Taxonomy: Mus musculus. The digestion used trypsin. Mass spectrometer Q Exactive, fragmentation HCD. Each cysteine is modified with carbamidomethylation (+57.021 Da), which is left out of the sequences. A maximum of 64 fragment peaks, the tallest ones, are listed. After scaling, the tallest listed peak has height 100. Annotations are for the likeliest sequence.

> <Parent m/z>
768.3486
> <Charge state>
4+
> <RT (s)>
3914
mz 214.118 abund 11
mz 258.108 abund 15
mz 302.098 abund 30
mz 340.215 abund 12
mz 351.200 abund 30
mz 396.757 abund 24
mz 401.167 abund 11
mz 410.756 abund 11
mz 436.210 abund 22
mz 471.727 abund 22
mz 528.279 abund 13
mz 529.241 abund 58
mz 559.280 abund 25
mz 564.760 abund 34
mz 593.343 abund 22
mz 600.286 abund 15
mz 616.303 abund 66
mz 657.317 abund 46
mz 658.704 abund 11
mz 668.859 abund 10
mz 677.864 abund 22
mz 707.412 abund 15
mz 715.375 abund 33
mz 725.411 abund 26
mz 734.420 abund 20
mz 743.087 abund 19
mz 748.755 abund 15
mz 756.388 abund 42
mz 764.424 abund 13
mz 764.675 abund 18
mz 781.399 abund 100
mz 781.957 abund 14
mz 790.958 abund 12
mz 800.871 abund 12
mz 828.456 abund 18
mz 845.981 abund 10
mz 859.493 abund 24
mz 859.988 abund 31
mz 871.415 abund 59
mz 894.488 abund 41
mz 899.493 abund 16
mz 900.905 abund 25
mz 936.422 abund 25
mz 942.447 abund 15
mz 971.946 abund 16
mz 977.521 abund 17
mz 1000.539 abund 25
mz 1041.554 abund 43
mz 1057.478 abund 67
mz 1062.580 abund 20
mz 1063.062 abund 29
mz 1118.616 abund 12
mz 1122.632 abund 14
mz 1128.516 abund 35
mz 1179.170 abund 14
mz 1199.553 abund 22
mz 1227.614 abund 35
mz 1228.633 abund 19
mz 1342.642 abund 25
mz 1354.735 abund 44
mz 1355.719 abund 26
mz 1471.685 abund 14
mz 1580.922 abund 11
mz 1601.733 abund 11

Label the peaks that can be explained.
y3 at 351.200, y4 at 593.343, y6 at 781.399, y7 at 894.488, y8 at 1041.554, y10 at 1227.614, y11 at 1342.642, y12 at 1471.685, y13^2 at 800.871, y15^2 at 900.905, y16^2 at 936.422, y17^2 at 971.946, b4 at 528.279, b5 at 657.317, b6 at 756.388, b7 at 871.415, b7^2 at 436.210, b8 at 942.447, b8^2 at 471.727, b9 at 1057.478, b9^2 at 529.241, b10 at 1128.516, b10^2 at 564.760, b11 at 1199.553, b11^2 at 600.286, internal-AAA at 214.118, internal-ADA at 258.108, internal-DAD at 302.098, internal-VDAD at 401.167

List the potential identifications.
- LREEEVDADAAAAEEEDGEFLGMK[+114.0429]GFK (confidence 90%)
Probably co-isolated: RPEKPVLQGLTFTLHPGTVTALVGPNGSGK, 4+, precursor 768.68. Ions: y6 at 559.280, y7 at 616.303, y8 at 715.375, y9 at 828.456, y10 at 899.493, y11 at 1000.539, y15 at 1354.735, b14 at 1580.922